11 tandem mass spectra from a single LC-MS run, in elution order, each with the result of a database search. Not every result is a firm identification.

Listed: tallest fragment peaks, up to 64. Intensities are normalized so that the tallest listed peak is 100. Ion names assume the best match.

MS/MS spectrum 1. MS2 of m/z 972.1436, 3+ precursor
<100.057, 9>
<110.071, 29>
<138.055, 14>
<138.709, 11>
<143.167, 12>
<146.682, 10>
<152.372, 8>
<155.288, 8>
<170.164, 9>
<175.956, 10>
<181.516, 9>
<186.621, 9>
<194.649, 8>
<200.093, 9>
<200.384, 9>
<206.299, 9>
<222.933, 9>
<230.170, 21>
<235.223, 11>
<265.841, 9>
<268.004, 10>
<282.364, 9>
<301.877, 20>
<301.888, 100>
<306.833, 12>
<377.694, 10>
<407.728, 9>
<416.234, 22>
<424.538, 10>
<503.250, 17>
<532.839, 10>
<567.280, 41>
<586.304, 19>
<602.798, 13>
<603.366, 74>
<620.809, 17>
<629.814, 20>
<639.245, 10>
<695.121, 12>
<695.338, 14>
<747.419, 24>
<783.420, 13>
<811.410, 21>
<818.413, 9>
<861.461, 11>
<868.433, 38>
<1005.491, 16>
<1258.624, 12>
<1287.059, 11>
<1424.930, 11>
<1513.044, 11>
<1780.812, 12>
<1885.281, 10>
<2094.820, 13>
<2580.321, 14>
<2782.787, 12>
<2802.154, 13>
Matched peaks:
603.366  y(4)
567.280  b(10)++
868.433  b(7)
110.071  H immonium
747.419  y(6)
416.234  b(2)
230.170  intact tag
811.410  b(6)
629.814  y(11)++
586.304  b(4)
620.809  y(11)-H2O++
503.250  b(8)++
1005.491  b(8)
695.338  b(13)++
602.798  b(11)++
783.420  a(6)
1258.624  y(11)
861.461  y(7)
Top hit: [TMT6plex]-GEP[Oxidation]GPQGHAGAQGPP[Oxidation]GP[Oxidation]P[Oxidation]GNNGSP[Oxidation]GGK[TMT6plex]
Confidence in the match: less likely

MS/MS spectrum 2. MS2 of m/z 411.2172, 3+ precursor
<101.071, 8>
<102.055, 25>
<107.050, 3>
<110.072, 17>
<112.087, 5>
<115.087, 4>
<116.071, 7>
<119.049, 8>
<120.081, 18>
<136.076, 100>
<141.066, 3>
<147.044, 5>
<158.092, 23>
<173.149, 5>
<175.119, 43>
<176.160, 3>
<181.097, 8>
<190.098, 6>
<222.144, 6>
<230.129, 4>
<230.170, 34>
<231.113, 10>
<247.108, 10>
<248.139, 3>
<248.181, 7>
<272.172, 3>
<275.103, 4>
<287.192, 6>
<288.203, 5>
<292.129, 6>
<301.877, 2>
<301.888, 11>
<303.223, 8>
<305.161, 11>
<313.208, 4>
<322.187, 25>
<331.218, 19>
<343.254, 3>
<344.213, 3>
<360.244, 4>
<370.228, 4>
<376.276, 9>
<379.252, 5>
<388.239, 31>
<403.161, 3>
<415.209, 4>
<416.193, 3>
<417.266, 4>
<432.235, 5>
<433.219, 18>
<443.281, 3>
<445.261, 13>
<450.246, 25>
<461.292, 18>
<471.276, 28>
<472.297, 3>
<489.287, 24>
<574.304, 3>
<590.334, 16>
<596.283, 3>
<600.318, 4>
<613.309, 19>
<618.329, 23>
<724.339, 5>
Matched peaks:
136.076  Y immonium
175.119  y(1)
230.170  intact tag
388.239  b(2)
471.276  b(3)-H2O
450.246  y(3)
322.187  y(2)
102.055  E immonium
489.287  b(3)
158.092  y(1)-NH3
618.329  b(4)
613.309  y(4)
331.218  b(1)
120.081  F immonium
433.219  y(3)-NH3
461.292  a(3)
590.334  a(4)
305.161  y(2)-NH3
303.223  a(1)
101.071  Q immonium
292.129  internal YQ
432.235  y(3)-H2O
112.087  R-NH3 immonium
724.339  y(5)-H2O
600.318  b(4)-H2O
360.244  a(2)
370.228  b(2)-H2O
596.283  y(4)-NH3
Top hit: [TMT6plex]-TGTEYQFR picked at isotope +1
Confidence in the match: almost certain
PTMs: a TMT 6/10/11-plex tag on the N-terminus | Molecular formula: C52[13C]4H84N13[15N]O17 | Monoisotopic mass: 1229.6243 Da | Protein match: Titin (Ttn, A2ASS6)

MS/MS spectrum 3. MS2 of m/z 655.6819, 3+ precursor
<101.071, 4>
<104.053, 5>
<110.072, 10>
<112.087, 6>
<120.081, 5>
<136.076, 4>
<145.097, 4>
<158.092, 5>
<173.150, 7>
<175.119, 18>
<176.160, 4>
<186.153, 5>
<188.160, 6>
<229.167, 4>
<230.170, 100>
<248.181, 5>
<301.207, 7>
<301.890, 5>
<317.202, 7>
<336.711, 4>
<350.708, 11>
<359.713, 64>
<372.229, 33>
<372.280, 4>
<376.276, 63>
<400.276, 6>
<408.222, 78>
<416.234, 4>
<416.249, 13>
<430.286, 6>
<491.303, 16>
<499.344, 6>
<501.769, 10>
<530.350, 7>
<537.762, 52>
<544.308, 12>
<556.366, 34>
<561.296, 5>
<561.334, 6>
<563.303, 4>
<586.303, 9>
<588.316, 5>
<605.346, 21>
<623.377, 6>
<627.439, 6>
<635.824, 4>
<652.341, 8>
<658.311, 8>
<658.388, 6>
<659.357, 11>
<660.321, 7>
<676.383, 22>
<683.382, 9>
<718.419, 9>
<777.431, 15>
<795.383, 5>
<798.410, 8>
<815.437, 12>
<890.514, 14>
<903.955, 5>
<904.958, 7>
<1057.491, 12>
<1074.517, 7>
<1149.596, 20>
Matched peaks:
230.170  intact tag
408.222  b(4)++
376.276  y(1)
537.762  b(7)++
676.383  y(4)
605.346  y(3)
1149.596  y(9)
491.303  y(2)
777.431  y(5)
890.514  y(6)
416.249  b(1)
815.437  b(4)
1057.491  b(7)-NH3
544.308  b(2)
350.708  b(3)++
659.357  y(4)-NH3
683.382  b(3)-NH3
798.410  b(4)-NH3
1074.517  b(7)
112.087  R-NH3 immonium
588.316  y(3)-NH3
635.824  b(9)-H2O++
101.071  Q immonium
Top hit: [TMT6plex]-WQRDGSDITANDK[TMT6plex] picked at isotope +1
Confidence in the match: almost certain
PTMs: a TMT 6/10/11-plex tag on the N-terminus and a TMT 6/10/11-plex tag on K13 | Molecular formula: C78[13C]8H136N22[15N]2O28 | Monoisotopic mass: 1963.0165 Da | Protein match: Myosin-binding protein C, cardiac-type (Mybpc3, O70468)

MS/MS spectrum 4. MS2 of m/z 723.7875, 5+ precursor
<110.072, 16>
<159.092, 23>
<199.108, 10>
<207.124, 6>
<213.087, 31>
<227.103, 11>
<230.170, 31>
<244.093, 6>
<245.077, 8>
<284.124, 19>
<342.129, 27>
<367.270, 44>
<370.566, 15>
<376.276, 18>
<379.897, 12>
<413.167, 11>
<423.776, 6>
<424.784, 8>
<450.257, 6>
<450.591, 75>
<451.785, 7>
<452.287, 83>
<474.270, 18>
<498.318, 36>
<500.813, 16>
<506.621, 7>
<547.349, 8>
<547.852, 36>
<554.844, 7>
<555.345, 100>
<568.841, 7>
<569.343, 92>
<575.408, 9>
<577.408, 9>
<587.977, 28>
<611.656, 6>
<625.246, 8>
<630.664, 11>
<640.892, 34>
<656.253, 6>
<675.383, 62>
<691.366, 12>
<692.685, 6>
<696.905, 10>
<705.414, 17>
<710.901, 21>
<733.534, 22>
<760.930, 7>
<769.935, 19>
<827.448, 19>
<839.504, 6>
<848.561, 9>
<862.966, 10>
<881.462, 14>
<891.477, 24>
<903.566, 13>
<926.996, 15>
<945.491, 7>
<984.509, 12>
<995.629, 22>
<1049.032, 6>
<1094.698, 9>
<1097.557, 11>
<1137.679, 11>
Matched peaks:
569.343  b(7)++
452.287  b(5)++
450.591  b(9)+++
675.383  b(9)++
367.270  y(2)++
547.852  y(5)++
498.318  y(4)++
640.892  y(6)++
213.087  internal PD
230.170  intact tag
587.977  b(13)+++
342.129  internal PED
891.477  y(11)++
159.092  W immonium
995.629  y(4)
733.534  y(2)
710.901  b(10)++
284.124  internal PDA
827.448  y(9)++
769.935  y(8)++
474.270  b(10)+++
376.276  y(1)
705.414  y(7)++
110.072  H immonium
500.813  b(6)++
926.996  y(12)++
881.462  b(13)++
903.566  b(5)
984.509  y(13)++
379.897  b(7)+++
1137.679  b(7)
227.103  internal PE
630.664  b(15)+++
1097.557  y(15)++
413.167  internal DAPE
696.905  y(7)-NH3++
862.966  y(10)++
199.108  internal PE-CO
1094.698  y(5)
848.561  y(3)
424.784  y(3)++
245.077  internal ED
625.246  internal PDAPED
760.930  y(8)-H2O++
945.491  b(15)++
506.621  b(11)+++
244.093  internal DAG
423.776  b(4)++
611.656  b(14)+++
692.685  b(17)+++
1049.032  y(14)++
Top hit: [TMT6plex]-K[TMT6plex]ASTGPHPDAPEDAGADEEWVFDK[TMT6plex]K[TMT6plex] picked at isotope +1
Confidence in the match: almost certain
PTMs: a TMT 6/10/11-plex tag on the N-terminus, a TMT 6/10/11-plex tag on K1, a TMT 6/10/11-plex tag on K24 and a TMT 6/10/11-plex tag on K25 | Molecular formula: C150[13C]16H253N35[15N]4O50 | Monoisotopic mass: 3612.8872 Da | Protein match: Myosin-binding protein C, cardiac-type (Mybpc3, Q3UIK0)

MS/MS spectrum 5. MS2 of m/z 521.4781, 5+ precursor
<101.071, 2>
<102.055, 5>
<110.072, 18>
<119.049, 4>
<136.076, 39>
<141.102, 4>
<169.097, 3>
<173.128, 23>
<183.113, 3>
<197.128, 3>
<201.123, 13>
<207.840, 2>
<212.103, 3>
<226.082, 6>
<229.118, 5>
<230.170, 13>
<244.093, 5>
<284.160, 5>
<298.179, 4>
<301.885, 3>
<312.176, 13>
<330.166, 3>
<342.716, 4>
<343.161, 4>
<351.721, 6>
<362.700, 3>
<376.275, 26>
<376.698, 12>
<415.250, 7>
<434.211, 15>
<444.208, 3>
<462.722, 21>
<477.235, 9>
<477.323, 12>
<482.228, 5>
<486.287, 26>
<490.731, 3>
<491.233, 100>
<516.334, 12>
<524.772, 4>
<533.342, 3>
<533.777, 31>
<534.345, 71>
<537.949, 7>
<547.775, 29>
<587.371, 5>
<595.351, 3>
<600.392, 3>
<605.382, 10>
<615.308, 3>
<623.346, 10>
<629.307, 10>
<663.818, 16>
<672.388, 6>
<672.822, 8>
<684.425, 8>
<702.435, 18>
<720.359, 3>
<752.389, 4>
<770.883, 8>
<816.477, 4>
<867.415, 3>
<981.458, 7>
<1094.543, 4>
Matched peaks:
491.233  b(8)++
534.345  y(3)
136.076  Y immonium
547.775  b(9)++
376.275  y(1)
486.287  b(3)
173.128  internal SL-CO
462.722  b(7)++
702.435  y(5)
110.072  H immonium
663.818  b(11)-H2O++
434.211  b(6)++
201.123  internal SL
312.176  b(4)++
230.170  intact tag
516.334  y(3)-H2O
376.698  b(5)++
477.323  y(2)
629.307  b(10)++
605.382  y(4)
623.346  b(4)
672.822  b(11)++
770.883  b(13)-H2O++
684.425  y(5)-H2O
415.250  b(2)
981.458  b(8)
351.721  y(5)++
226.082  internal EN-H2O
244.093  internal EN
229.118  internal VE
587.371  y(4)-H2O
102.055  E immonium
482.228  b(8)-H2O++
141.102  internal PA-CO
342.716  y(5)-H2O++
343.161  internal VEN
1094.543  b(9)
752.389  b(5)
816.477  y(6)
169.097  internal PA
444.208  internal TVEN
867.415  b(6)
183.113  internal SL-H2O
595.351  a(4)
212.103  internal NP
720.359  b(12)-H2O++
330.166  internal TVE
Top hit: [TMT6plex]-NAAHEDGGIYSLTVENPAGTK[TMT6plex] picked at isotope +1
Confidence in the match: almost certain
PTMs: a TMT 6/10/11-plex tag on the N-terminus and a TMT 6/10/11-plex tag on K21 | Molecular formula: C107[13C]8H182N28[15N]2O38 | Monoisotopic mass: 2601.3440 Da | Protein match: Titin (Ttn, A2ASS6)

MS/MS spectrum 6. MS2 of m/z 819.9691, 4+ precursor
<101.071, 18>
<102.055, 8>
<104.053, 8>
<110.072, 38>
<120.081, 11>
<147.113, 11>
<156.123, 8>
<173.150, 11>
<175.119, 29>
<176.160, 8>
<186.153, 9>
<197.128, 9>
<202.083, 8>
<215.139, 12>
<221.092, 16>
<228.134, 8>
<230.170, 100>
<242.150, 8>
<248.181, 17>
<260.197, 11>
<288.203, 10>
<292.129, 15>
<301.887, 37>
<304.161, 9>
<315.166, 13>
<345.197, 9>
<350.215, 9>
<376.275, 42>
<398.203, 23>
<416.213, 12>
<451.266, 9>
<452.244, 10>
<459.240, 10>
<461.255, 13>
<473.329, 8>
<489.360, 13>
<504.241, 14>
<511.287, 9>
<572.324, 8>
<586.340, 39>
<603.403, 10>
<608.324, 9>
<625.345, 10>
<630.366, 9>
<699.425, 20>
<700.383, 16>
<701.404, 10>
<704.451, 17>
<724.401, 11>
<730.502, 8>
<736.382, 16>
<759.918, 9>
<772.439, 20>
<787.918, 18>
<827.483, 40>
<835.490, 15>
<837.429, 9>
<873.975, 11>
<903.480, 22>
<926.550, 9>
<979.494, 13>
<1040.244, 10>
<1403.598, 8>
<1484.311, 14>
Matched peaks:
230.170  intact tag
376.275  y(1)
110.072  H immonium
101.071  Q immonium
704.451  y(4)
736.382  b(5)
835.490  y(5)
461.255  b(3)
489.360  y(2)
416.213  internal QTVS
120.081  F immonium
603.403  y(3)
837.429  b(6)
608.324  b(4)
102.055  E immonium
104.053  M immonium
Top hit: [TMT6plex]-GSSFQTVSALHRENLNK[TMT6plex]LMTNLK[TMT6plex] picked at isotope +1
Confidence in the match: highly likely
PTMs: a TMT 6/10/11-plex tag on the N-terminus, a TMT 6/10/11-plex tag on K17 and a TMT 6/10/11-plex tag on K23 | Molecular formula: C135[13C]12H246N37[15N]3O41S | Monoisotopic mass: 3274.8429 Da | Protein match: Myosin-6 (Myh6, Q02566)

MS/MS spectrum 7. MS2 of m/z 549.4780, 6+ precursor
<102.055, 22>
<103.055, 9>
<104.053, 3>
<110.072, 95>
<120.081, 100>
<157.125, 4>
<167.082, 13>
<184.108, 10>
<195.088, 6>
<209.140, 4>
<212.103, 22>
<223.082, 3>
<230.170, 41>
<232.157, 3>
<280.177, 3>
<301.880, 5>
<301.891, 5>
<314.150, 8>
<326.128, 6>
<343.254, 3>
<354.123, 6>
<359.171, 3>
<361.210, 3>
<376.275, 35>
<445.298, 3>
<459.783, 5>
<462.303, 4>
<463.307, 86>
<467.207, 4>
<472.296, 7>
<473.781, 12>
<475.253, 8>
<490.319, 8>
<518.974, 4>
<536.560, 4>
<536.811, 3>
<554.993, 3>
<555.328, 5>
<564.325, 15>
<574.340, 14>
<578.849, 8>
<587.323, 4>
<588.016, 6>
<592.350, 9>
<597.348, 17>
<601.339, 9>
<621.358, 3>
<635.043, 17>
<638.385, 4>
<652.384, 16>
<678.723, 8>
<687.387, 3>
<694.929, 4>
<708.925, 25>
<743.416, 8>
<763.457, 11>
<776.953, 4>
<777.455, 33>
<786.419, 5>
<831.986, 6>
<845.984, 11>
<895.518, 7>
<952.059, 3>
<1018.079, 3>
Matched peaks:
120.081  F immonium
110.072  H immonium
463.307  y(2)
230.170  intact tag
376.275  y(1)
777.455  b(9)++
708.925  b(8)++
102.055  E immonium
212.103  internal PN
635.043  b(12)+++
597.348  b(11)+++
652.384  b(7)++
564.325  b(10)+++
574.340  y(3)-H2O
473.781  b(4)++
845.984  b(10)++
184.108  internal PN-CO
592.350  y(3)
475.253  b(2)
678.723  b(13)+++
578.849  b(6)++
743.416  b(15)+++
895.518  b(11)++
195.088  internal HG
326.128  internal MHG
104.053  M immonium
952.059  b(12)++
445.298  y(2)-H2O
359.171  internal PNF
361.210  b(1)
232.157  y(2)++
Top hit: [TMT6plex]-MNNK[TMT6plex]PLFLHHVIMHGIPNFESK[TMT6plex] picked at isotope +1
Confidence in the match: almost certain
PTMs: a TMT 6/10/11-plex tag on the N-terminus, a TMT 6/10/11-plex tag on K4 and a TMT 6/10/11-plex tag on K22 | Molecular formula: C143[13C]12H243N36[15N]3O35S2 | Monoisotopic mass: 3289.8189 Da | Protein match: Tensin-1 (Tns1, E9Q0S6)

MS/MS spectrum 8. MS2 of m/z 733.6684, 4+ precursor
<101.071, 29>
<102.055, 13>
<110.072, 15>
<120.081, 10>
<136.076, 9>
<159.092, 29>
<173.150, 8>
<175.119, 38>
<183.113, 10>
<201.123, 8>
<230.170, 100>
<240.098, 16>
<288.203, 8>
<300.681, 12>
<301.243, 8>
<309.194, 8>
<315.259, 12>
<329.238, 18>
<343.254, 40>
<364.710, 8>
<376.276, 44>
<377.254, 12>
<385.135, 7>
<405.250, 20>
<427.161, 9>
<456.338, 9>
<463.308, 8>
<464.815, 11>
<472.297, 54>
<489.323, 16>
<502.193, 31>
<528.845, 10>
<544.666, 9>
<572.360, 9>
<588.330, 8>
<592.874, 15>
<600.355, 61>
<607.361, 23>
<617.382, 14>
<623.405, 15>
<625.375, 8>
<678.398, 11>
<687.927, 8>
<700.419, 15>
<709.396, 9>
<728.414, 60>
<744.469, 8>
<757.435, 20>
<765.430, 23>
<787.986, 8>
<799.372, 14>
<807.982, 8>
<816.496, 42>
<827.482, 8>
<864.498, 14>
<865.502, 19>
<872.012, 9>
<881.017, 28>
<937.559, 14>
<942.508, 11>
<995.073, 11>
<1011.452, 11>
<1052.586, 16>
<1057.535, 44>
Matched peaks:
230.170  intact tag
600.355  b(3)
728.414  b(4)
472.297  b(2)
1057.535  b(7)
816.496  y(10)++
343.254  b(1)
175.119  y(1)
101.071  Q immonium
881.017  y(11)++
1052.586  y(14)++
700.419  a(4)
623.405  y(6)++
937.559  y(12)++
102.055  E immonium
315.259  a(1)
995.073  y(13)++
942.508  b(6)
183.113  internal SL-H2O
872.012  y(11)-H2O++
572.360  a(3)
544.666  y(10)+++
201.123  internal SL
625.375  y(12)+++
687.927  y(7)++
787.986  y(9)++
807.982  y(10)-NH3++
744.469  y(8)++
827.482  b(5)
Top hit: [TMT6plex]-LEQQVDDLEGSLEQEK[TMT6plex]K[TMT6plex]VR picked at isotope +1
Confidence in the match: almost certain
PTMs: a TMT 6/10/11-plex tag on the N-terminus, a TMT 6/10/11-plex tag on K16 and a TMT 6/10/11-plex tag on K17 | Molecular formula: C118[13C]12H219N30[15N]3O42 | Monoisotopic mass: 2929.6329 Da

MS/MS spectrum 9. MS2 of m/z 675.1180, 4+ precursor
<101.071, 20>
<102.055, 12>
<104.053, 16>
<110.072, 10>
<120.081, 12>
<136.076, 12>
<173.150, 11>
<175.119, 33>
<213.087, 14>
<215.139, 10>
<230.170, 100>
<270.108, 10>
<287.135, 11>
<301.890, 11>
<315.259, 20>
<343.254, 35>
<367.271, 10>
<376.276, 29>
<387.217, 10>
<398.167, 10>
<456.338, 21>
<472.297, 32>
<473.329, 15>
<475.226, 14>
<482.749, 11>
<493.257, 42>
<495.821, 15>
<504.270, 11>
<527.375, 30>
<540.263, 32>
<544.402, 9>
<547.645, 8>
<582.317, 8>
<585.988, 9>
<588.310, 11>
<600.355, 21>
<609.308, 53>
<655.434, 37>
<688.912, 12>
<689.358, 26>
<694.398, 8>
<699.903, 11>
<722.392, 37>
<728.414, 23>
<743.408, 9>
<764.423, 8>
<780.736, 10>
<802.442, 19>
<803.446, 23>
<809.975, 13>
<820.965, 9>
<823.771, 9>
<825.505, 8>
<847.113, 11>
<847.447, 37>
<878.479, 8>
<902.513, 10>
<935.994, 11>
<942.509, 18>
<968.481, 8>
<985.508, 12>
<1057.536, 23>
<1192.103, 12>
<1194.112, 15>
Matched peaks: nothing assigned
Top hit: no confident match

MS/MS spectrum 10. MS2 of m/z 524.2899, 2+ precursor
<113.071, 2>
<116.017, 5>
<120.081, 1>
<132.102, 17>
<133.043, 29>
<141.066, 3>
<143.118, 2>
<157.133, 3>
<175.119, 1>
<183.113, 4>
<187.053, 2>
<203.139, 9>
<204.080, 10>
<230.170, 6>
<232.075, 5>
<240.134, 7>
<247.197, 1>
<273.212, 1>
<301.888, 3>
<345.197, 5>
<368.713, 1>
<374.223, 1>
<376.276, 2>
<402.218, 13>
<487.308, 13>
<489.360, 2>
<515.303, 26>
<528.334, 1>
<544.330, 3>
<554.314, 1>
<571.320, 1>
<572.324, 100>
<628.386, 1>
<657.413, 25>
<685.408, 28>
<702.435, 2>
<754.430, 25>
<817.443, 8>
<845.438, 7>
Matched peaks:
572.324  b(4)
133.043  C(cam) immonium
685.408  b(5)
515.303  b(3)
657.413  a(5)
132.102  y(1)
487.308  a(3)
402.218  b(2)
204.080  internal C[Carbamidomethyl]A-CO
203.139  y(2)
817.443  a(6)
845.438  b(6)
230.170  intact tag
345.197  b(1)
232.075  internal C[Carbamidomethyl]A
544.330  a(4)
374.223  a(2)
554.314  b(4)-H2O
Top hit: [TMT6plex]-DGLGLC[Carbamidomethyl]AL
Confidence in the match: almost certain
PTMs: a TMT 6/10/11-plex tag on the N-terminus and carbamidomethylation on C6 | Molecular formula: C42[13C]4H79N10[15N]O14S | Monoisotopic mass: 1046.5633 Da | Protein match: Alpha-actinin-2 (Actn2, Q9JI91) | Termini: one end was not made by the enzyme

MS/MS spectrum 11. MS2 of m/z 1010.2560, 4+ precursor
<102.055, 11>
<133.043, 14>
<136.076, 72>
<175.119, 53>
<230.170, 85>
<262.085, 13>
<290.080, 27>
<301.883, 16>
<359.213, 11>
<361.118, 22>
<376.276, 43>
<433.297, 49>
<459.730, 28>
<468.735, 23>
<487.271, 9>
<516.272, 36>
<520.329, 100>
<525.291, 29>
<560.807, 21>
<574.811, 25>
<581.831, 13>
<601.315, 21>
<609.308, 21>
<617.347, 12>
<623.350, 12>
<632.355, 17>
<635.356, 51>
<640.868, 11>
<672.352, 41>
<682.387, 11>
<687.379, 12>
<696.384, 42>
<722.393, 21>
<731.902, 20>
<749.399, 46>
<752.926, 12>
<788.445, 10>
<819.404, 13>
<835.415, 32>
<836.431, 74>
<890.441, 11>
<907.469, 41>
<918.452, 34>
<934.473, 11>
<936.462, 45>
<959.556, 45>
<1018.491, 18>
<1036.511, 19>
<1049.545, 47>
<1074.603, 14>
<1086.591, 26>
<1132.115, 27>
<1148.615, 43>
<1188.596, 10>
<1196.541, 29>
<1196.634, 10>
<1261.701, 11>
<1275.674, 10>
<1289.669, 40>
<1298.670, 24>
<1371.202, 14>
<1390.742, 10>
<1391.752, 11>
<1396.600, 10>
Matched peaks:
520.329  y(3)
230.170  intact tag
836.431  y(6)
136.076  Y immonium
635.356  y(4)
433.297  y(2)
1049.545  b(7)
749.399  y(5)
936.462  b(6)
959.556  b(13)++
376.276  y(1)
1148.615  b(8)
672.352  b(4)
907.469  y(7)
1289.669  b(19)++
918.452  b(6)-H2O
835.415  b(5)
1196.541  y(9)
1132.115  b(16)++
290.080  internal C[Carbamidomethyl]E
361.118  internal C[Carbamidomethyl]EA
601.315  b(3)
1036.511  y(8)
1018.491  y(8)-H2O
1074.603  b(15)++
1371.202  b(20)++
133.043  C(cam) immonium
819.404  y(6)-NH3
262.085  internal C[Carbamidomethyl]E-CO
617.347  y(4)-H2O
1391.752  b(10) 13C
1261.701  b(9)
359.213  b(1)
102.055  E immonium
890.441  y(7)-NH3
1390.742  b(10)
1196.634  b(17)++
487.271  b(2)
Top hit: [TMT6plex]-EQNAYTLVIEAVK[TMT6plex]TEDEGEYVC[Carbamidomethyl]EASNDSGK[TMT6plex] picked at isotope +2
Confidence in the match: almost certain
PTMs: a TMT 6/10/11-plex tag on the N-terminus, a TMT 6/10/11-plex tag on K13, carbamidomethylation on C22 and a TMT 6/10/11-plex tag on K30 | Molecular formula: C164[13C]12H278N39[15N]3O63S | Monoisotopic mass: 4034.9875 Da | Protein match: Titin (Ttn, A2ASS6)

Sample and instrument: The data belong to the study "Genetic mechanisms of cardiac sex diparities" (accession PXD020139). The sample was taken from Mus musculus. Hearts lysed with or without subcellular fractionation, reduced (TCEP), alkylated (CAM), methanol/chloroform precipitated, trypsin digested, TMT 10-plex labelled (adult) or label-free (e9.5), StageTip or high-pH reversed-phase fractionated into 10 fractions, LC-MS/MS on Q Exactive HF. The sample: material: heart; mixed conditions: sexes and strains or genotypes in one TMT set; fraction: 3. enzyme=trypsin. MS2 spectra: HCD, acquired on Q Exactive HF.